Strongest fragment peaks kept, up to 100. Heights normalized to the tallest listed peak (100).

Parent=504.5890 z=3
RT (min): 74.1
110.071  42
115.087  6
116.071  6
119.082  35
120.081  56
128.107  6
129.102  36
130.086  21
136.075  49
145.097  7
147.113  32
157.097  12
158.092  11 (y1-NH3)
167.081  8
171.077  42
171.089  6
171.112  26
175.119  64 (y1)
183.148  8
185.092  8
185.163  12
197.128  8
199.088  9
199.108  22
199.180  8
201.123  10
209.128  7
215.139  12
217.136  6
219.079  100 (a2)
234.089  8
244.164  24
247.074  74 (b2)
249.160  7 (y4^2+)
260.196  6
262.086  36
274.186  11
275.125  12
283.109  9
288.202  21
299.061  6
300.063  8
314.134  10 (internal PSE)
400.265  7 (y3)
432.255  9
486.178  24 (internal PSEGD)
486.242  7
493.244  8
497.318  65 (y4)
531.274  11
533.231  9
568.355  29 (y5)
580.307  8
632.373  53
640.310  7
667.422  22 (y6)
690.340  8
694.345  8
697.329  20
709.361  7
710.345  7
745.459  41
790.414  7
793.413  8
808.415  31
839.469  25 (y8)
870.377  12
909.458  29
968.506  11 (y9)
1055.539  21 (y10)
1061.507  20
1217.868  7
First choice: DMLPSEGDVAPPKR [0.99]
Mods: none
Explained intensity: 33%
Bonds covered: 9 of 13
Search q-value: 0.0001
From protein: Capping protein inhibiting regulator of actin like (Cracdl, E9Q3M9)
Measured neutral mass: 1510.745 Da
Residues whose order the peaks leave open: D1-M2, L3-P4, G7-D8, P12-K13

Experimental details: Species of origin: Mus musculus. The sample: material: whole brain lysate immunoprecipitate; treatment: control IgG IP; extract: gel plug in-gel tryptic digest. The digesting enzyme was trypsin. Acquisition was done on Q Exactive Plus.